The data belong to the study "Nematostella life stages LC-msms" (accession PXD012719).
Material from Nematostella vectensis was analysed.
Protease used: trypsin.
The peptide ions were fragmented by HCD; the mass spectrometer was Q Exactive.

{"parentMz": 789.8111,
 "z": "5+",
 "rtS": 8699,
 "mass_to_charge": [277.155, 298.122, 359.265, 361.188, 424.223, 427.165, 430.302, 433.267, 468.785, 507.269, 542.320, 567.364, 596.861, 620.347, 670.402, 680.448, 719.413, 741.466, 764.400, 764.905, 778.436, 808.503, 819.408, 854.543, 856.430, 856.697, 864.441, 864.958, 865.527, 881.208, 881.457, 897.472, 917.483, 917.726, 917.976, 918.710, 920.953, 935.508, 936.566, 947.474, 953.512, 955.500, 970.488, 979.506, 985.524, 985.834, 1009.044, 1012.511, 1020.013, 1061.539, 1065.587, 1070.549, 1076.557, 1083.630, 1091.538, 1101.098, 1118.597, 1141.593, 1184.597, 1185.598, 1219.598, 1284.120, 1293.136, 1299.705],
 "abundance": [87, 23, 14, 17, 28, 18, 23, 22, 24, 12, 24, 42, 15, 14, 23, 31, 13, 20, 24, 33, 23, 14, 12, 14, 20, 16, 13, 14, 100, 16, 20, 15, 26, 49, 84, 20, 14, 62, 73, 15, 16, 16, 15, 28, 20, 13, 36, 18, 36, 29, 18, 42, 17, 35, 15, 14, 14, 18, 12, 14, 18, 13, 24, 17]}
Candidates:
1. YIFVNWK(+43.01)M(+15.99)VEVLAEEAHVVTPMSEFAGQIHAIVK 35%
Measured neutral mass: 3944.019 Da
Ions assigned:
359.265 → y3
430.302 → y4
567.364 → y5
680.448 → y6
808.503 → y7
865.527 → y8
433.267 → y8^2
936.566 → y9
468.785 → y9^2
1083.630 → y10
542.320 → y10^2
1299.705 → y12
764.400 → y14^2
1141.593 → y30^3
277.155 → b2
424.223 → b3
1009.044 → y19-H2O^2
361.188 → int(FVN)
764.905 → y14^2 M+1